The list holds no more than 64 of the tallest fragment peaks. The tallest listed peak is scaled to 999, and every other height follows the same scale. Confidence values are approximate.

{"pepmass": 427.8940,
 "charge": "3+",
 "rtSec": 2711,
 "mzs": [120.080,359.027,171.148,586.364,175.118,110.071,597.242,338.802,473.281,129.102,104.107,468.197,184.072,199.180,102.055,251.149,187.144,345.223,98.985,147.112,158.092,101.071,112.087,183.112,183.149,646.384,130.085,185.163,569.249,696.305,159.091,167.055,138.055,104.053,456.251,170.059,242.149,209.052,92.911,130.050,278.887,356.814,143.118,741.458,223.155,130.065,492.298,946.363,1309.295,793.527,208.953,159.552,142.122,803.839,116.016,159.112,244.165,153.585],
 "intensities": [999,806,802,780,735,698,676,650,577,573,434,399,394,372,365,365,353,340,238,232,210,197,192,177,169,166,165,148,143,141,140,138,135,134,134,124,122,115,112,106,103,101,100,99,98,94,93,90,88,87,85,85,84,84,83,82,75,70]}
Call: HLGC[Carbamidomethyl]EVLQGLR (prob. 99%)
Molecular formula: C54H92N18O16S; Explained intensity: 39%; Cleavages seen: 7 of 10; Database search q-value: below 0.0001; Protein match: Polymerase nucleotidyl transferase domain-containing protein (NITMOv2_2392, A0A0K2GDX5); Position in protein: 131-141; Species: Nitrospira moscoviensis; Order not shown by the fragments: H1-L2, G3-C4, G9-L10
Annotation: 101.071 Imm-Q | 102.055 Imm-E | 110.071 Imm-H | 112.087 Imm-R-NH3 | 158.092 y(1)-NH3 | 175.118 y(1) | 223.155 a(2) | 251.149 b(2) | 345.223 y(3) | 456.251 y(4)-NH3 | 468.197 b(4) | 473.281 y(4) | 569.249 a(5) | 586.364 y(5) | 597.242 b(5) | 696.305 b(6)

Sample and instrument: The sample was sourced from Nitrospira moscoviensis. Sample conditions: run type: fraction series; strain: M-1; genome: NZ_CP011801.1; material: cells; medium: NOB mineral salts medium with nitrite; setting: membrane bioreactor, steady state; extract: soluble protein fraction, high pH reversed-phase fractionated; fraction: high pH fraction 6. Digested with trypsin. The spectra were recorded on Q Exactive.